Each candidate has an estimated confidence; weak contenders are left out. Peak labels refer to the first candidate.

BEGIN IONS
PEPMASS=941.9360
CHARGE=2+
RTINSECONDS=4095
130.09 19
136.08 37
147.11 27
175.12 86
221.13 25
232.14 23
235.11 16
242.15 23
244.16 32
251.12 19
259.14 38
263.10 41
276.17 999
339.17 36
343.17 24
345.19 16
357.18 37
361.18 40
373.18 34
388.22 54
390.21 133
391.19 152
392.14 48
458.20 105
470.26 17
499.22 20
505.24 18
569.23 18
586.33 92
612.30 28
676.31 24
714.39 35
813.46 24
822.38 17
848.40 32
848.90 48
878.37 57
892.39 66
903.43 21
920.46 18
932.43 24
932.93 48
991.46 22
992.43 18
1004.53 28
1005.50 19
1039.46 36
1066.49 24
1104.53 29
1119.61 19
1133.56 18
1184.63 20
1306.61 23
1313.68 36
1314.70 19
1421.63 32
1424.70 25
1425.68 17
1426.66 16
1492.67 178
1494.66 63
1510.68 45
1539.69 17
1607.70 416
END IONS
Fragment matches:
136.08,immonium Y
175.12,y1
259.14,y2-NH3
276.17,y2
343.17,b3
373.18,y3-H2O
391.19,y3
458.20,b4
569.23,b5-NH3
848.90,y13 2+
878.37,b7
932.93,precursor-H2O 2+
1005.50,y8
1104.53,b9
1425.68,y11
1492.67,b12
1607.70,b13
Matches: {"ADRDQYELLC(+57.02)LDN(+0.98)TR": "98%"}
PTMs: carbamidomethylation on C10 and deamidation on N13
Molecular formula: C77H123N23O30S
Calculated mass: 1881.8527 Da
Intensity explained: 61%
Bonds covered: 8 of 14
Source protein: Serotransferrin (TF, P02787)
Position in protein: 237-251
Precursor neutral mass: 1881.857 Da

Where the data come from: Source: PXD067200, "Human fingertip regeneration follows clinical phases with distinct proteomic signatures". Sample: Homo sapiens. The sample: material: wound fluid; clinical group: fingertip amputation wound; treatment: silicone finger cap. Enzymatic digestion was performed using trypsin. Spectrometer: Q Exactive HF.